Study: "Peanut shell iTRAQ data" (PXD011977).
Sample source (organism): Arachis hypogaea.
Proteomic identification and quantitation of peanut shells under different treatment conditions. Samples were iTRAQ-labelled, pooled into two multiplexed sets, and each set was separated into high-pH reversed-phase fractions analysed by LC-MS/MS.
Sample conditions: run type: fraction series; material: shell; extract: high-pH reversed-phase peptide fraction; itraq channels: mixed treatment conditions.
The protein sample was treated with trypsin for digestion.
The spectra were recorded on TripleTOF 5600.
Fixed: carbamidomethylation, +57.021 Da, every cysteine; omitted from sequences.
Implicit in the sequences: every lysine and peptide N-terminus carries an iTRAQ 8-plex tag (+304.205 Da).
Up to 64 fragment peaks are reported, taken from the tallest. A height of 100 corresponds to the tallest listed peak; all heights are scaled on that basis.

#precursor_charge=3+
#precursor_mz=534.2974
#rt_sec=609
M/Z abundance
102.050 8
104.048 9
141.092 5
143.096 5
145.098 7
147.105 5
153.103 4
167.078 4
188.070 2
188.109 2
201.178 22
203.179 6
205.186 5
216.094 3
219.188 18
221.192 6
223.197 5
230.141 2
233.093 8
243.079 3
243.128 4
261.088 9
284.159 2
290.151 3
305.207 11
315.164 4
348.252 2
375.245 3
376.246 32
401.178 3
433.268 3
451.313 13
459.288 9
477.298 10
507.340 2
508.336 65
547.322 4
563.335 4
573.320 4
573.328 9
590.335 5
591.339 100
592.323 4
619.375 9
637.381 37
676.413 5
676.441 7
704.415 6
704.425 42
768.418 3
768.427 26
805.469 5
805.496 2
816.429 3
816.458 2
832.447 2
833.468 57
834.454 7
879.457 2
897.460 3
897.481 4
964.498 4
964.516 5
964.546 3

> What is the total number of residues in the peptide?
9 residues long.

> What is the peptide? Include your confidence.
ATNLEMEGK 0.99

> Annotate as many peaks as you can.
y1 at 451.313, y2 at 508.336, y3 at 637.381, y4 at 768.427, y5 at 897.460, b1 at 376.246, b2 at 477.298, b3 at 591.339, b4 at 704.425, b5 at 833.468, b6 at 964.516, y3-H2O at 619.375, y5-H2O at 879.457, b2-H2O at 459.288, b3-H2O at 573.328, b5-NH3 at 816.429, a1 at 348.252, a3 at 563.335, a5 at 805.469, int(EM-CO) at 233.093, int(EM-H2O) at 243.079, int(EM) at 261.088

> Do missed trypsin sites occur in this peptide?
Zero.

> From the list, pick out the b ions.
b1, b2, b3, b4, b5 and b6.

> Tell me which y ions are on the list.
y1, y2, y3, y4 and y5.

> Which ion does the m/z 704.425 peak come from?
The ion at m/z 704.425 is b4, corresponding to the first 4 residues (ATNL), charge 1+.